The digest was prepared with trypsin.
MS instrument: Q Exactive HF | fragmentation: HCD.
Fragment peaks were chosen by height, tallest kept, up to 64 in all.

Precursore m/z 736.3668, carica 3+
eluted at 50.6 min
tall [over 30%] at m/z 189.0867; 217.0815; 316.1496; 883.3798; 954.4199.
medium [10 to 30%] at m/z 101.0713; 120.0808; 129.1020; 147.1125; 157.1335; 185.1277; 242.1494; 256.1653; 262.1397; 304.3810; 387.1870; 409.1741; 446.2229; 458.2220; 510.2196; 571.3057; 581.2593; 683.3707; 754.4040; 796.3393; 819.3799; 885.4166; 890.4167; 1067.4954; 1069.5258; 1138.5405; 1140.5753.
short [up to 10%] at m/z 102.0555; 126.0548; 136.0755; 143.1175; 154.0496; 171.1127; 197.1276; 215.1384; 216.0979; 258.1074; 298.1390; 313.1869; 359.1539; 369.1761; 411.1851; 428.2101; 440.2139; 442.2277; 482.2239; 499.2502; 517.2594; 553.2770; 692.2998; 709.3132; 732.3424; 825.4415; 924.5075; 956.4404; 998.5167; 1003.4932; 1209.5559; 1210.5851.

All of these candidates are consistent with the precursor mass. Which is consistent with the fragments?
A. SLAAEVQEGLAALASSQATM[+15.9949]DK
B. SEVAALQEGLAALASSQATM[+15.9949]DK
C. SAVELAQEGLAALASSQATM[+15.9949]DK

B. Number of matched b and y ions: 16 for A, 20 for B and 17 for C.

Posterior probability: 99%
Labelled peaks:
  147.1125 y1
  262.1397 y2
  409.1741 y3
  510.2196 y4
  581.2593 y5
  709.3132 y6
  796.3393 y7
  883.3798 y8
  954.4199 y9
  1067.4954 y10
  1138.5405 y11
  1209.5559 y12
  217.0815 b2
  316.1496 b3
  387.1870 b4
  458.2220 b5
  571.3057 b6
  885.4166 b9
  998.5167 b10
  1140.5753 b12
  129.1020 y1-H2O
  446.2229 y4-CH4SO
  517.2594 y5-CH4SO
  692.2998 y6-NH3
  819.3799 y8-CH4SO
  890.4167 y9-CH4SO
  298.1390 b3-H2O
  369.1761 b4-H2O
  440.2139 b5-H2O
  189.0867 a2
  143.1175 internal-VA-CO
  157.1335 internal-AL-CO
  171.1127 internal-VA
  185.1277 internal-AL
  216.0979 internal-SQ
  242.1494 internal-LQ
  256.1653 internal-AAL
  258.1074 internal-QE
  313.1869 internal-ALQ
  428.2101 internal-LQEG
  442.2277 internal-ALQE
  101.0713 immonium Q
  102.0555 immonium E